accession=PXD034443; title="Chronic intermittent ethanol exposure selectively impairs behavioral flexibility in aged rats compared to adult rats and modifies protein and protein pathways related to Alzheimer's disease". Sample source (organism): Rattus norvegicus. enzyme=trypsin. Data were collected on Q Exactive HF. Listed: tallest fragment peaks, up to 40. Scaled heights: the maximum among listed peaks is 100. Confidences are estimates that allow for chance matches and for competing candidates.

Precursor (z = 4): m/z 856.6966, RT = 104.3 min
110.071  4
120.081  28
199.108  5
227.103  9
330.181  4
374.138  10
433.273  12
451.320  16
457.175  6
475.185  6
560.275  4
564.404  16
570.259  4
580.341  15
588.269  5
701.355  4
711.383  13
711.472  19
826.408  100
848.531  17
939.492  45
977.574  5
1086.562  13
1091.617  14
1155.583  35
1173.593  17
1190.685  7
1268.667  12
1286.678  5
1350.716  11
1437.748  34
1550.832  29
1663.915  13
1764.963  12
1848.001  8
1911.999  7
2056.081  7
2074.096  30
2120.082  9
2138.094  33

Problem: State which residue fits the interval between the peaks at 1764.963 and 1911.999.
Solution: The step is 147.036; methionine (M) with oxidation has residue mass 147.035 and matches it.

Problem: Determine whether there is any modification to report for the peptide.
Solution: Yes, namely a TMTpro tag on the N-terminus, oxidation on M11, carbamidomethylation on C16 and a TMTpro tag on K23.

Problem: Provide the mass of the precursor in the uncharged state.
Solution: The m/z less the proton mass (1.00728), all multiplied by 4, is 3422.757 Da.

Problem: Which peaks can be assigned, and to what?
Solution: 110.071 imm(H), 120.081 imm(F), 199.108 int PE-CO, 227.103 int PE, 374.138 int PEM[Oxidation], 433.273 b1, 451.320 y1, 475.185 int PEM[Oxidation]T, 564.404 y2, 580.341 b2, 588.269 int PEM[Oxidation]TL, 701.355 int PEM[Oxidation]TLL, 711.383 b3, 711.472 y3, 826.408 b4, 848.531 y4, 939.492 b5, 977.574 y5, 1086.562 b6, 1091.617 y6, 1155.583 b7-H2O, 1173.593 b7, 1190.685 y7, 1268.667 b8-H2O, 1286.678 b8, 1350.716 y8, 1437.748 y9, 1550.832 y10, 1663.915 y11, 1764.963 y12, 1848.001 y13-CH4SO, 1911.999 y13, 2074.096 y15-CH4SO, 2120.082 y15-H2O, 2138.094 y15

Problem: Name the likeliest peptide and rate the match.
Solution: [TMTpro]-QFMDIFSLPEM[Oxidation]TLLSC[Carbamidomethyl]VNEHFLK[TMTpro] [99%]

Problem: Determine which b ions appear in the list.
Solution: b1, b2, b3, b4, b5, b6, b7 and b8.

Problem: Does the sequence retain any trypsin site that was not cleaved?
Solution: The peptide contains none.

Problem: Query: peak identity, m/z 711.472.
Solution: That's y3 at m/z 711.472, in other words the last 3 residues (FLK), charge 1+.

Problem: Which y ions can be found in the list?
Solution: y1, y2, y3, y4, y5, y6, y7, y8, y9, y10, y11, y12, y13 and y15.